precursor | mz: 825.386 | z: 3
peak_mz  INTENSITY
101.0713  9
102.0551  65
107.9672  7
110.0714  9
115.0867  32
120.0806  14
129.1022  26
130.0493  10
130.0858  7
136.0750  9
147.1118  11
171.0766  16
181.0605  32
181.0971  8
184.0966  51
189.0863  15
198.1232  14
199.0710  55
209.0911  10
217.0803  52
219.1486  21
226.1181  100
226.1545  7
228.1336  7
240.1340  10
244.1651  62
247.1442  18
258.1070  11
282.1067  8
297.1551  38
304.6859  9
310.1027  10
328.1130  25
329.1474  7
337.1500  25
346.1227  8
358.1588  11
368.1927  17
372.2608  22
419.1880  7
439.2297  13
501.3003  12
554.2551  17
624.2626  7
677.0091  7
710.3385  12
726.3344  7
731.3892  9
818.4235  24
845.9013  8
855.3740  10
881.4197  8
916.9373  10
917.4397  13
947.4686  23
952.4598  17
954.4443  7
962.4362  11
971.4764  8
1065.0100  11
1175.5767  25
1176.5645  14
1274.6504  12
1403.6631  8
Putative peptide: ESEPQAAADATEVK[+100.0160]ESTEEKPK
ID confidence: 99%
Mods: succinylation on K14; Explained intensity: 66%; Bond coverage: 15 of 21; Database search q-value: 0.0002; Protein: Brain acid soluble protein 1 (Basp1, Q91XV3); Residues: 39-60; Organism: Mus musculus; Precursor neutral mass: 2473.136 Da; Order not shown by the fragments: E1-S2, P4-Q5, D9-E12, T17-E18
Identified fragments:
101.07 immonium Q
102.06 a1+
129.10 y1-H2O+
130.09 y1-NH3+
147.11 y1+
189.09 a2+
198.12 PQ-CO internal
199.07 b2-H2O+
217.08 b2+
226.12 PQ internal
226.15 y2-H2O+
244.17 y2+
258.11 AAD internal
297.16 PQA internal
328.11 b3-H2O+
346.12 b3+
358.16 K[+100.0160]E internal
368.19 PQAA internal
372.26 y3+
439.23 PQAAA internal
501.30 y4+
554.26 PQAAAD internal
624.26 b6-H2O+
710.34 y19+++
731.39 y6+
818.42 y7+
845.90 y14++
881.42 y15++
916.94 y16++
917.44 y16++ M+1
947.47 y8+
952.46 y17++
1065.01 y19++
1175.58 y9+
1274.65 y10+

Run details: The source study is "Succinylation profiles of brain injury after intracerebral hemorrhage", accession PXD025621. The sample was obtained from Mus musculus. The study asks how lysine succinylation of brain proteins changes after intracerebral hemorrhage in mice. Hemorrhage was induced by collagenase injection into the left striatum, with saline-injected sham controls. Brain tissue was taken 3 days later for label-free quantitative succinylproteomics, with three biological replicates per group. Experimental condition: strain: C57BL/6; material: brain tissue; treatment: sham (saline injection); time: 3 days after surgery; extract: succinyllysine-enriched peptides. Protease: trypsin. How were the spectra acquired? On Q Exactive HF, using HCD.